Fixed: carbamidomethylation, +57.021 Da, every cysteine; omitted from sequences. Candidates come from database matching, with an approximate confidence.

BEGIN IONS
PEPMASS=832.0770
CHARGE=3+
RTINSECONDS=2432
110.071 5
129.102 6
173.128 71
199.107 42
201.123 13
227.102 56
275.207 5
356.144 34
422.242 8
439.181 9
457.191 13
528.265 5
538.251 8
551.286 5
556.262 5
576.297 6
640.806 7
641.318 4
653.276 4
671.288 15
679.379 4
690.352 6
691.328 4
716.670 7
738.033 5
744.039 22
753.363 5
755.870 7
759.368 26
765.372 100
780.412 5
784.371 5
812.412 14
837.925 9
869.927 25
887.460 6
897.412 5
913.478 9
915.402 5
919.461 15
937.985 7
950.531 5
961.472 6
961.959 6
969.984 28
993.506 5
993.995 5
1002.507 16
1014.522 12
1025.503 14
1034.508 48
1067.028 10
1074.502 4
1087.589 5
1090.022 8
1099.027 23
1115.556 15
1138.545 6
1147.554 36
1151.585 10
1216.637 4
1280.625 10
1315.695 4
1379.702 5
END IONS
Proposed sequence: SLPEETVDLMVEHTSFKEM[Oxidation]KK
Conf.: high, 99%
Modified residues: oxidation on M19
Precursor error: -1.6 ppm
Matched intensity: 86%
Backbone bonds with an ion: 17 of 20
Taxon: Homo sapiens
Annotated peaks: y19 3+ at 765.37, a2 at 173.13, int. PE at 227.10, y17 2+ at 1034.51, int. PE-CO at 199.11, y19 2+ at 1147.55, int. PEE at 356.14, y16 2+ at 969.98, y14 2+ at 869.93, y18 2+ at 1099.03, y17-CH4SO 2+ at 1002.51, int. PEETVD at 671.29, y19-CH4SO 2+ at 1115.56, y15 2+ at 919.46, y17-H2O 2+ at 1025.50, y13 2+ at 812.41, int. PEET at 457.19, b2 at 201.12, y8 at 1014.52, y18-CH4SO 2+ at 1067.03, y9 at 1151.59, y10 at 1280.63, y14-CH4SO 2+ at 837.93, y7 at 913.48, y18-H2O 2+ at 1090.02, b5-H2O at 538.25, y3 at 422.24, y12 2+ at 755.87, y16-CH4SO 2+ at 937.99, y16-NH3 2+ at 961.47, y9 2+ at 576.30, y1-H2O at 129.10, y11 2+ at 690.35, y15-CH4SO 2+ at 887.46, y19-H2O 2+ at 1138.55, y4 at 551.29, b5 at 556.26, imm(H) at 110.07, y13-CH4SO 2+ at 780.41, y9-CH4SO at 1087.59, y11 at 1379.70, a5 at 528.27, y2 at 275.21, y8-CH4SO at 950.53, y10-CH4SO at 1216.64, y5 at 679.38, y11-CH4SO at 1315.70

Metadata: Derived from Homo sapiens. Peptides were generated by digestion with trypsin. MS2 fragmentation method: HCD.